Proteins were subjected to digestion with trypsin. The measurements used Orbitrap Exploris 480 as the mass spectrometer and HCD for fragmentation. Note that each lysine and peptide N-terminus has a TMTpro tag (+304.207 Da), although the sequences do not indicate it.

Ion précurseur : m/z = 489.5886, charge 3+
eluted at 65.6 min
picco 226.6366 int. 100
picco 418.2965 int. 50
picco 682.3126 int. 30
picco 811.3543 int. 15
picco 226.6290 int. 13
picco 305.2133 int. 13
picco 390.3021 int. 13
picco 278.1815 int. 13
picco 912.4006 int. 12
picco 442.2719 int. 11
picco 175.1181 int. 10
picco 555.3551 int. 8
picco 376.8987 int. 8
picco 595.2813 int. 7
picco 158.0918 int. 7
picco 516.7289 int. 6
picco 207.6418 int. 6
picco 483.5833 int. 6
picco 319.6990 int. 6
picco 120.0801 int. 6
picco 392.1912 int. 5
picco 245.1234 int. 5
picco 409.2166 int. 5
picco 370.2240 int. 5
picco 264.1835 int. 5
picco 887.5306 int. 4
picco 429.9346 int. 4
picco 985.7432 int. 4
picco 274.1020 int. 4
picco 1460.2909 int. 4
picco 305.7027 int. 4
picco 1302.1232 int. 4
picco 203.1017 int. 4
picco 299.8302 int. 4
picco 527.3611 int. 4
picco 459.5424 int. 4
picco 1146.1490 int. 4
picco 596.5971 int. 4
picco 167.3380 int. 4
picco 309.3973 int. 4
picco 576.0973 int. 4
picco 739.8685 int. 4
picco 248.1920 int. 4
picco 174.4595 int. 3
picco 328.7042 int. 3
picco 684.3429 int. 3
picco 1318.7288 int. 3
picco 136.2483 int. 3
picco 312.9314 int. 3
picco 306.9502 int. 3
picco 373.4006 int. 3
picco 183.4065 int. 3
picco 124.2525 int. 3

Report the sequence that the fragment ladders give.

Precursor: m/z 489.5886; charge: 3+; neutral mass: 1465.744 Da.

The y-ion series, read from the C-terminus, with a start of 19.018 (water plus a proton):
y1 175.1181: +156.1003 = R
y3 409.2166: +234.0985 = a gap consistent with A + Y, or F + S, or H + P
y? 595.2813: +186.0647 = a gap consistent with W, or A + D, or E + G
y? 682.3126: +87.0313 = S
y? 811.3543: +129.0417 = E
y? 912.4006: +101.0463 = T
Gap between the last y ion and the whole peptide (MH+): 554.35 = a gap consistent with H + L/I, after taking off the terminal +304.21

The b series is read from the N-terminus and starts from a proton (1.007):
b1 418.2965: +417.2892 = L/I with the terminal +304.21
b2 555.3551: +137.0586 = H

Putting the steps together: LHTES[186.0647][234.0985]R. This is not a full sequence. L = Leu or Ile.

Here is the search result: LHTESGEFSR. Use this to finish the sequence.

186.0647: GE, 186.064 by calculation
234.0985: FS, 234.100 by calculation
Total: 1465.749 Da calculated, 1465.744 Da from the precursor.

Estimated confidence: confident, 99%
Fragment annotation:
m/z 175.1181: y1
m/z 409.2166: y3
m/z 595.2813: y5
m/z 682.3126: y6
m/z 811.3543: y7
m/z 912.4006: y8
m/z 418.2965: b1
m/z 555.3551: b2
m/z 278.1815: b2++
m/z 328.7042: b3++
m/z 158.0918: y1-NH3
m/z 245.1234: y2-NH3
m/z 392.1912: y3-NH3
m/z 319.6990: b3-H2O++
m/z 390.3021: a1
m/z 527.3611: a2
m/z 483.5833: parent-H2O+++
m/z 274.1020: int ESG
m/z 120.0801: imm F
m/z 305.2133: whole tag